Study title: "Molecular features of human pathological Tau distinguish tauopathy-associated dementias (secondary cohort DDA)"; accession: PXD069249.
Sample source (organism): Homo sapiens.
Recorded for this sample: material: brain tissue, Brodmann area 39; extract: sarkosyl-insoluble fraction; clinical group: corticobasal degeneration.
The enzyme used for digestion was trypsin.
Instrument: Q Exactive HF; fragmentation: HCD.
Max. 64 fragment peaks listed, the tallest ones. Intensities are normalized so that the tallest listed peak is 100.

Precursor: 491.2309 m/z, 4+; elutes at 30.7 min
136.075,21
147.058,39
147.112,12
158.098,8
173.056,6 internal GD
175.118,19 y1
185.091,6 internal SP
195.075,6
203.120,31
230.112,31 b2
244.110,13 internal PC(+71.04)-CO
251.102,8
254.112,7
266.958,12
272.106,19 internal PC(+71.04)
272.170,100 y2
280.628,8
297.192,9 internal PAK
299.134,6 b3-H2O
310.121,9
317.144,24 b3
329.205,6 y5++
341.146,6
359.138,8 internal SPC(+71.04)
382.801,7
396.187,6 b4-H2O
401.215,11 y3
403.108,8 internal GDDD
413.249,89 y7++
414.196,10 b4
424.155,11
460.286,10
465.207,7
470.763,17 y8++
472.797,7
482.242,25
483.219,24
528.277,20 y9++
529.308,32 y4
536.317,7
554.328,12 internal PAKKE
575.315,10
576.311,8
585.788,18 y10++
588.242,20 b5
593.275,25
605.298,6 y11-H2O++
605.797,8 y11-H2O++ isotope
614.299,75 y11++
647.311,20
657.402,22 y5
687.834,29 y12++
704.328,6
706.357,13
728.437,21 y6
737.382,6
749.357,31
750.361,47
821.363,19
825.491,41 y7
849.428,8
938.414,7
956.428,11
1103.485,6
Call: TQSPC(+71.04)FGDDDPAKKEPR
Estimated probability: 99%
Calculated monoisotopic mass: 1960.8949 Da
Share of listed intensity explained: 59%
Neutral mass: 1960.894 Da
Residues the ladder does not order: T1-Q2